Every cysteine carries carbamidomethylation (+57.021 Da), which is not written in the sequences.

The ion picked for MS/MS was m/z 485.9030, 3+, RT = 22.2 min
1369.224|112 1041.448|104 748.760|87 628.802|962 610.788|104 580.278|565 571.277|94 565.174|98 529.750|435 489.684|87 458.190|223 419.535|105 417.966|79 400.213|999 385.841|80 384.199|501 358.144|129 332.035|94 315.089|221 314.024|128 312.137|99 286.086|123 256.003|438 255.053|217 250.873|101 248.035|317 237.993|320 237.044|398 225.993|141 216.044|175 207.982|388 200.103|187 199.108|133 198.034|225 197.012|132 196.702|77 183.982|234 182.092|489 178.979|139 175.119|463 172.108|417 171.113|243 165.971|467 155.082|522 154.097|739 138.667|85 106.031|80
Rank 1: QAPTGSDGPQRADR, probability 90%
Modified residues: none | Molecular formula: C57H94N22O23 | Calculated mass: 1454.6862 Da | Intensity explained: 39% | Measured neutral mass: 1454.687 Da | Residues the ladder does not order: Q1-A2, G5-D7, G8-D13
Identified fragments: 400.213 (y_7^2), 628.802 (y_12^2), 580.278 (y_11^2), 182.092 (b_2-H2O), 175.119 (y_1), 529.750 (y_10^2), 172.108 (a_2), 458.190 (internal-PTGSD), 200.103 (b_2), 419.535 (y_12^3), 571.277 (y_11-H2O^2)

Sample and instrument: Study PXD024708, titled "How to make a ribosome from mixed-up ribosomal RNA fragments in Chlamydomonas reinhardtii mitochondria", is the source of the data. The material is from Chlamydomonas reinhardtii. Cleavage enzyme: trypsin. MS instrument: Q Exactive.